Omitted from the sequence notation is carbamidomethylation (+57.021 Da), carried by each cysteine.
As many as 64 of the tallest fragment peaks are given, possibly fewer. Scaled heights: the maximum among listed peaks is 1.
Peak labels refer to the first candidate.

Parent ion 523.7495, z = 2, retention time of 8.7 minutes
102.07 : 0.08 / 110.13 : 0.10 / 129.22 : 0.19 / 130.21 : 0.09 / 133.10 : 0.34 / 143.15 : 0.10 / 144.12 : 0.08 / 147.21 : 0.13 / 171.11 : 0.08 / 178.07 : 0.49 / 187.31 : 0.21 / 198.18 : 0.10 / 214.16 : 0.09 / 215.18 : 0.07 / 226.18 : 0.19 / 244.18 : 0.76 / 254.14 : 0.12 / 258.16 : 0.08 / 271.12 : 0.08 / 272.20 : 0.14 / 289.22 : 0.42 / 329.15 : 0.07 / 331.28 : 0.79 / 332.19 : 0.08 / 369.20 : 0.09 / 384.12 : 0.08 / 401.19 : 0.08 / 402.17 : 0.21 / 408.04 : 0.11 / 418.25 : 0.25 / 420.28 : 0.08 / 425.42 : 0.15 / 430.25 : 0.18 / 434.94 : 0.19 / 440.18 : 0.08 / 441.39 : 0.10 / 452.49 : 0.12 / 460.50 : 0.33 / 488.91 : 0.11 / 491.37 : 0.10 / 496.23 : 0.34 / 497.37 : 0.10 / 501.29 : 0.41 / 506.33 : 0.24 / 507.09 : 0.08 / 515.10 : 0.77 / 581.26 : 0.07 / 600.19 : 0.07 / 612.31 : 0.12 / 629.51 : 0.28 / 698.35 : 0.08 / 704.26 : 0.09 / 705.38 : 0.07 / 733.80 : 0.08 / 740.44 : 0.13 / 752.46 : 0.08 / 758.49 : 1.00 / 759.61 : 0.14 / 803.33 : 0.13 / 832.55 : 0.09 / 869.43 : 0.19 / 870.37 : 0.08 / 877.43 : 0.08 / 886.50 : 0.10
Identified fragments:
147.21  y1
244.18  y2
331.28  y3
430.25  y4
501.29  y5
629.51  y6
758.49  y7
886.50  y8
289.22  b2
418.25  b3
803.33  b7
129.22  y1-H2O
226.18  y2-H2O
740.44  y7-H2O
271.12  b2-H2O
272.20  b2-NH3
401.19  b3-NH3
600.19  b5-NH3
698.35  b6-H2O
133.10  a1
515.10  p-H2O++
759.61  y7 M+1
Candidate sequences:
1. CQEQAVSPK (secure)
Modifications: only the fixed ones; Mass error: -1.7 ppm; Matched intensity: 56%; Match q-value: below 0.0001; Protein: RAB6-interacting golgin (GORAB, Q5T7V8); Residues: 329-337; Species: Homo sapiens; Neutral mass: 1045.484 Da

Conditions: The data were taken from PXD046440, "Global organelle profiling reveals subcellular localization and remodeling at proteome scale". Organisms in this study: Homo sapiens and Human coronavirus OC43. Sample details: strain: HEK293; material: cells. The digest was prepared with trypsin. Measured on Orbitrap Fusion Lumos (HCD). Low-resolution MS/MS; allow 0.5 m/z on fragment masses.